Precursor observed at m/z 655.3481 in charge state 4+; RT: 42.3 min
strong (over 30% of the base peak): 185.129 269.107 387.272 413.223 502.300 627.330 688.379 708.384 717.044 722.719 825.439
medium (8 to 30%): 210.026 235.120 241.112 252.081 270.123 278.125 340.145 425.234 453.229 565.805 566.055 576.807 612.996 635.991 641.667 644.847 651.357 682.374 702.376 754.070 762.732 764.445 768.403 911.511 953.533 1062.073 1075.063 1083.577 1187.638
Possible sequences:
1. IAMHPSRPNVLFMQK[+43.0058]HWDVLR - 25%
Marked peaks: 387.272 = y3, 502.300 = y4, 688.379 = y5, 825.439 = y6, 413.223 = y6++, 1083.577 = y17++, 722.719 = y17+++, 768.403 = y18+++, 185.129 = b2, 453.229 = b4, 682.374 = b12++, 1075.063 = y17-NH3++, 425.234 = a4, 235.120 = internal HP, 241.112 = internal MH-CO, 269.107 = internal MH, 340.145 = internal AMH, 651.357 = internal PSRPNV

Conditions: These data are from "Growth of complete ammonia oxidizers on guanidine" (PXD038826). The specimen is from Candidatus Nitrospira inopinata. Enzyme used for proteolysis: trypsin. Run on Q Exactive HF, fragmented with HCD.